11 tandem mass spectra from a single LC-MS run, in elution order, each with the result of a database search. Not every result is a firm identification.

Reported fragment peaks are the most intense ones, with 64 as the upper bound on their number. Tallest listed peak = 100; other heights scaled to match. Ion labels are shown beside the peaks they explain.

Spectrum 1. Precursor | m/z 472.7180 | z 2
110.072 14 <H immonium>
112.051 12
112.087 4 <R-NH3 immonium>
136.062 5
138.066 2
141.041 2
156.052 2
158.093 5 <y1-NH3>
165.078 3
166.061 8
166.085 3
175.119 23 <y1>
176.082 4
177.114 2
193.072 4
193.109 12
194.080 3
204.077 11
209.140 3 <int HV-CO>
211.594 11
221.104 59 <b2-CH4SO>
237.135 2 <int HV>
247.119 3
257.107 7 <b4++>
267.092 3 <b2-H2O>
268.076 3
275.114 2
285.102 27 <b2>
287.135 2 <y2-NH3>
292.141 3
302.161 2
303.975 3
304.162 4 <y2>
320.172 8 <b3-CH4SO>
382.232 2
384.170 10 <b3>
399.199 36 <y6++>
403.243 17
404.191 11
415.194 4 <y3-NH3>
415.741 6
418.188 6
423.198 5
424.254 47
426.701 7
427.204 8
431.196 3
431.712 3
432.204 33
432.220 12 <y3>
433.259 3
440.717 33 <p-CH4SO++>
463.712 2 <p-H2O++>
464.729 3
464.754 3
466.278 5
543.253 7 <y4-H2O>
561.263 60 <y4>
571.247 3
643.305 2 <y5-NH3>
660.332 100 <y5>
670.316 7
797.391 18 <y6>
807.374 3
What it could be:
#1 M(+15.99)HVEQER: confident
Mass error: +3.5 ppm; Share of listed intensity explained: 61%

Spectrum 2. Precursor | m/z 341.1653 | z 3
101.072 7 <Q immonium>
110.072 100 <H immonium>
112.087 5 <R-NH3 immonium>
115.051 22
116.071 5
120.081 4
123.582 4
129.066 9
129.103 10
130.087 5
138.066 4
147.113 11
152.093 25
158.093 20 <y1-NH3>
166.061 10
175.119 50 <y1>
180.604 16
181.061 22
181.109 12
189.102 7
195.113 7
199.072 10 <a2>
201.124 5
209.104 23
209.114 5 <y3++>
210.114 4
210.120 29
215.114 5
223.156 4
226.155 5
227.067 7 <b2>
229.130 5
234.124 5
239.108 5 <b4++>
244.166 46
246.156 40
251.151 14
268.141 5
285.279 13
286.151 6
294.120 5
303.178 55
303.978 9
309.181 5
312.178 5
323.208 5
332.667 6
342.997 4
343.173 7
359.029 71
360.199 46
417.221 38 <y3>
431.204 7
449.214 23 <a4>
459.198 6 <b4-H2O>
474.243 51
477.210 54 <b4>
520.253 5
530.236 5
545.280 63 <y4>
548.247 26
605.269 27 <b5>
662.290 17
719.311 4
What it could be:
#1 (-17.03)-QDLHQQNR: leaning
#2 (-17.03)-QDLHQNQR: doubtful
The peaks leave doubt about the order of one residue pair.

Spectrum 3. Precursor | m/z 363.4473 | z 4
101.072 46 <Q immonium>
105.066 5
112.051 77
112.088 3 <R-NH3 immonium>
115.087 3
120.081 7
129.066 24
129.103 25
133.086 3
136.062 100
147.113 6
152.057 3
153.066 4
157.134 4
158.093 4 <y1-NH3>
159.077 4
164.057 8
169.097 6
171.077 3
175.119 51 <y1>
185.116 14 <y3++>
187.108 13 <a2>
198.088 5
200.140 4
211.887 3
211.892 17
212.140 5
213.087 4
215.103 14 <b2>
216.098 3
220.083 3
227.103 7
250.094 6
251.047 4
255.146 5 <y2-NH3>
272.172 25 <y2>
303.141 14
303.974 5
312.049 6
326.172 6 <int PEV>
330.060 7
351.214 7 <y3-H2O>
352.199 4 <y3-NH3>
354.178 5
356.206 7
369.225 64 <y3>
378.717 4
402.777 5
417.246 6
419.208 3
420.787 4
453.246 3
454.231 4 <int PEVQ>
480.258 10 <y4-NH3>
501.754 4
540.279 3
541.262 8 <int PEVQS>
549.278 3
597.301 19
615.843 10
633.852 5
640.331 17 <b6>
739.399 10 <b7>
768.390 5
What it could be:
#1 VDAKPEVQSQPPR: confident
Mass error: +1.7 ppm; Share of listed intensity explained: 40%

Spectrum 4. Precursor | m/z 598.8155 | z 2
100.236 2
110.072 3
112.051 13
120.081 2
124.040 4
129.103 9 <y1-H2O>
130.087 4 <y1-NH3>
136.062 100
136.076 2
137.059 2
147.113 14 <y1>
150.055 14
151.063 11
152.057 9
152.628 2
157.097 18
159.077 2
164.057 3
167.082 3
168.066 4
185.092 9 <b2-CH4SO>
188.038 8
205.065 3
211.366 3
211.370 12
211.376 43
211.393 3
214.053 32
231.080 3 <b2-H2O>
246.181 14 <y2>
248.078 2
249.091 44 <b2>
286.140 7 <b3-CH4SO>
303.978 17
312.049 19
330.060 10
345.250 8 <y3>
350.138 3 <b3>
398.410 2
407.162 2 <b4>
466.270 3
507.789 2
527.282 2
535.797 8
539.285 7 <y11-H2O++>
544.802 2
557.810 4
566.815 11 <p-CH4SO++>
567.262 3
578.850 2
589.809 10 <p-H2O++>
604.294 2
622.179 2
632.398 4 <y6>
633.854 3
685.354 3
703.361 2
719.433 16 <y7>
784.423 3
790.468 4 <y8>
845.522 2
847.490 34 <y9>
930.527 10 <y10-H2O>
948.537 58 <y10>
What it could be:
#1 TM(+15.99)TGASSSLVVK: confident
Mass error: +3.8 ppm; Share of listed intensity explained: 41%

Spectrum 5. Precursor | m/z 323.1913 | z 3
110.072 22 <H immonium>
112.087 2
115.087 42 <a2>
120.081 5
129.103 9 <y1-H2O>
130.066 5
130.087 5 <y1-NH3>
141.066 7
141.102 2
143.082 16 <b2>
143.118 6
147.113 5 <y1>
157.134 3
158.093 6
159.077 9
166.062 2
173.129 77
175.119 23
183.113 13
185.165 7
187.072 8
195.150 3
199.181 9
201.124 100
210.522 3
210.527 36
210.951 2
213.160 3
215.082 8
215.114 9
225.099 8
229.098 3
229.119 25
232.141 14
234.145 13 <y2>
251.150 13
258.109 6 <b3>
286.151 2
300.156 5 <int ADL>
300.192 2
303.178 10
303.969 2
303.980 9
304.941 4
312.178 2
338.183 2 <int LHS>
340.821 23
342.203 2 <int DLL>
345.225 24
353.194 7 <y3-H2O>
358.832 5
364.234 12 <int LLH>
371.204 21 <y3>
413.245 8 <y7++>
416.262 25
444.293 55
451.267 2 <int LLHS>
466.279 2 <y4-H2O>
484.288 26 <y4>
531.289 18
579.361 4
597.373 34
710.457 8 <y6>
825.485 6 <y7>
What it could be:
#1 AADLLLHSK: confident
Mass error: +2.3 ppm; Share of listed intensity explained: 26%

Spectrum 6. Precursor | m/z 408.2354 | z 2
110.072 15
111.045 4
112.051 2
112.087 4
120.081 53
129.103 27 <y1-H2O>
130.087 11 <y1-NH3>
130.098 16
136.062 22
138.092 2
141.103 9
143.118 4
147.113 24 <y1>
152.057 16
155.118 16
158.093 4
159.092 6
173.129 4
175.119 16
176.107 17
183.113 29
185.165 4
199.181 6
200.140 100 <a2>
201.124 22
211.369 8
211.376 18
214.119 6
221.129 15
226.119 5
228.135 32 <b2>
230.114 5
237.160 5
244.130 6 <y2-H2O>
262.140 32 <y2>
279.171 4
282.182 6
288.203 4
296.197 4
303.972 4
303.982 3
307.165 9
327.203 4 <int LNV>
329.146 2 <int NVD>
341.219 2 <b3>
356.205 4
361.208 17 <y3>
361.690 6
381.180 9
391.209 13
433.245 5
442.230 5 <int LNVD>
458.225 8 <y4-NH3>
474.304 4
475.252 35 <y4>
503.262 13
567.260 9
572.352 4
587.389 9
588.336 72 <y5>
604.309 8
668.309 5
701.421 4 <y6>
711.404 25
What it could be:
#1 NLLNVDK: confident
Mass error: +1.7 ppm; Share of listed intensity explained: 44%

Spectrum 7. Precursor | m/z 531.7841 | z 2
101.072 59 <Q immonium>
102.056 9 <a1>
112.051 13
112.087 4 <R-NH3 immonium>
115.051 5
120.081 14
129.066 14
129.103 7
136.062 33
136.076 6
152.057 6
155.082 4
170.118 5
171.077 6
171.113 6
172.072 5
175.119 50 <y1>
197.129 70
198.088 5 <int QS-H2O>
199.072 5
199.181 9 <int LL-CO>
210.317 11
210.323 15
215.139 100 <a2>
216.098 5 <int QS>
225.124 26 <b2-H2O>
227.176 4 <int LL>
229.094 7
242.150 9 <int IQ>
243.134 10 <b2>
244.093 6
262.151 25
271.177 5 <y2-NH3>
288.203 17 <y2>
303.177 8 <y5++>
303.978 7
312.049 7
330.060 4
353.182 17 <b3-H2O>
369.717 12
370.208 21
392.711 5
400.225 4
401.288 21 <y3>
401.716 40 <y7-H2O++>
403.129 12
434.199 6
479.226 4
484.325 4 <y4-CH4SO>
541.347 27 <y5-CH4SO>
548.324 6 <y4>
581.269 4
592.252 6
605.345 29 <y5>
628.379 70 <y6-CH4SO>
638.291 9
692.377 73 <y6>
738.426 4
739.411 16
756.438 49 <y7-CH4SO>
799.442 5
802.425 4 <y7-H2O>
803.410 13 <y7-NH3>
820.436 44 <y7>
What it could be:
#1 EIQSGM(+15.99)LLR: confident
Mass error: -0.3 ppm; Share of listed intensity explained: 65%

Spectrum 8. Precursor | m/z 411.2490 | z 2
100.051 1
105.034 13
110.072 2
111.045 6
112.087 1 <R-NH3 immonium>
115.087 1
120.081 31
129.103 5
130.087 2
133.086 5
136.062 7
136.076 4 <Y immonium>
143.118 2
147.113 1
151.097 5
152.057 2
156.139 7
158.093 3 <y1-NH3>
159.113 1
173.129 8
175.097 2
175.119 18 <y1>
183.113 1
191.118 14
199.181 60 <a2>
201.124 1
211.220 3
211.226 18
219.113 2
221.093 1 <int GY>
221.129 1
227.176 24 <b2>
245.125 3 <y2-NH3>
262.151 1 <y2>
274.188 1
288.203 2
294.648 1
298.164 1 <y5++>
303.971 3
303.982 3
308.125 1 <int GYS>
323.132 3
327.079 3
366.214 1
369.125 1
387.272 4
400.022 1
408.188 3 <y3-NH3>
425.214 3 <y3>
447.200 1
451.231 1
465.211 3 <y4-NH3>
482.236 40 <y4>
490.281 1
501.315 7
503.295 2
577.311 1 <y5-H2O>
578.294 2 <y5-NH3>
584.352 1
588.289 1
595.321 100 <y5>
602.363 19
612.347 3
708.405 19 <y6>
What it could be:
#1 ILIGYSR: confident
Mass error: +3.4 ppm; Share of listed intensity explained: 59%

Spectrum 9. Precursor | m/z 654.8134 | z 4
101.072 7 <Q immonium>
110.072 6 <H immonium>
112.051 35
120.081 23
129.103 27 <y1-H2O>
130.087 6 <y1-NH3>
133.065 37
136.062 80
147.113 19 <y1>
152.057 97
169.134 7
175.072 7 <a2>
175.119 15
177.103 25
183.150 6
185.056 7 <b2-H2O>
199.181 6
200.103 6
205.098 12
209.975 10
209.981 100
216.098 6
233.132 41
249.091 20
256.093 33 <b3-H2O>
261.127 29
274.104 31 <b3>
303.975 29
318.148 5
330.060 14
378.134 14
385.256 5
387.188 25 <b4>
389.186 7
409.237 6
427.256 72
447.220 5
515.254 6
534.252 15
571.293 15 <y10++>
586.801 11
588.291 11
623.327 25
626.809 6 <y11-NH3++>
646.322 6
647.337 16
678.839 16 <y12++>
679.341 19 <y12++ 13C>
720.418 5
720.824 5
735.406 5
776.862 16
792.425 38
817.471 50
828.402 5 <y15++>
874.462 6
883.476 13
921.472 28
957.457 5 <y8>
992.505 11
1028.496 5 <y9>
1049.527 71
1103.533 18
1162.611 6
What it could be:
#1 DSALIQM(+15.99)ADGNQSQLAM(+15.99)NHLNGQK: fairly confident
Mass error: +6.8 ppm; Share of listed intensity explained: 18%
Probably mixed in: M(+15.99)LGAEGGEGFVVK, charge 2, m/z 655.33; its peaks: 261.127 (b2); 318.148 (b3); 389.186 (b4); 735.406 (y7); 792.425 (y8); 921.472 (y9); 992.505 (y10); 1049.527 (y11); 1162.611 (y12)

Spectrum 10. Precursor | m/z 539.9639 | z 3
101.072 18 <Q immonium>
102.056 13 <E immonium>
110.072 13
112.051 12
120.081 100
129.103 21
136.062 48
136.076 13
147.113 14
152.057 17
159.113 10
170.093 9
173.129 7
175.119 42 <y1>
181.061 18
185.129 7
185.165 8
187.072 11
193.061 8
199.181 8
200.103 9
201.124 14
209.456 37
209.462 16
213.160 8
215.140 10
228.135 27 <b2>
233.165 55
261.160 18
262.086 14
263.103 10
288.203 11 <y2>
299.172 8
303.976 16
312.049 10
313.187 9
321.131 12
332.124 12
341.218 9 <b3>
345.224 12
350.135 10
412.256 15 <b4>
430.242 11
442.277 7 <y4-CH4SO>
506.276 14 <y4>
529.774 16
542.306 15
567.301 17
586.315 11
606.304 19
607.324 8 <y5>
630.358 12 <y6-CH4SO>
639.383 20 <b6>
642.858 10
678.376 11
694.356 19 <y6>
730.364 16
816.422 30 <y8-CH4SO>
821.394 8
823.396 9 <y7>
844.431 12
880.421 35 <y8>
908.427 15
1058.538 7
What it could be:
#1 VQIAQVVGESTAM(+15.99)LR: fairly confident
Mass error: +8.8 ppm; Share of listed intensity explained: 27%

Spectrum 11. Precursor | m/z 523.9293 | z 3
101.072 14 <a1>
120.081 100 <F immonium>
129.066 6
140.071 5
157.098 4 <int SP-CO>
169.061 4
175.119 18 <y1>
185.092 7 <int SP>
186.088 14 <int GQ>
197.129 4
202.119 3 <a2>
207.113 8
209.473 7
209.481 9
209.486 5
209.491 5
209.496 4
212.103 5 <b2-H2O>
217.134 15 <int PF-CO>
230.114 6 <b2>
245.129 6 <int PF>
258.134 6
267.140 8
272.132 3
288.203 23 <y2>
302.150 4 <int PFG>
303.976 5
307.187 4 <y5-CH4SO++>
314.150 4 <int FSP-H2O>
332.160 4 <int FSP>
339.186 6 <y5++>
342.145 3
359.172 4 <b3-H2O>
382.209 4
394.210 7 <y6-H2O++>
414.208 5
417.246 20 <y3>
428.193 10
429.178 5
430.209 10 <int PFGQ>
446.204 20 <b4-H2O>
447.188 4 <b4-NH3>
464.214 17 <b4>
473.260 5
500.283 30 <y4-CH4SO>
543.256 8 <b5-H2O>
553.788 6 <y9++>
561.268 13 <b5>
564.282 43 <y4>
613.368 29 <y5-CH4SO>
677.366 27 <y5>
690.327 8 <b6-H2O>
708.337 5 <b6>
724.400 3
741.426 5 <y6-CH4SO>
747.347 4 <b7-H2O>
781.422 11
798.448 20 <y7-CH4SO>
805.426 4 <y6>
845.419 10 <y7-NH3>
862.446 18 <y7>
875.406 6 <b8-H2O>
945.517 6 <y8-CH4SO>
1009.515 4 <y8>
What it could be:
#1 QTFSPFGQIM(+15.99)EIR: confident
Mass error: +0.2 ppm; Share of listed intensity explained: 82%

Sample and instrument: The analysed material came from Mus musculus. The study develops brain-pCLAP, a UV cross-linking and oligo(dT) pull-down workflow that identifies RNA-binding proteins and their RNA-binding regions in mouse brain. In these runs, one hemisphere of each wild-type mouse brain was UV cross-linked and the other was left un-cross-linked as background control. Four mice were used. Recorded for this sample: material: brain hemisphere dissociated cells; genotype: wild type (R6/2 littermate); treatment: UV cross-linked (254 nm); extract: oligo(dT) pull-down of RNA-bound peptides; method: Q Exactive HF, C18 nanoLC, DDA. Protein digestion was performed with trypsin. For these spectra the fragmentation method was HCD.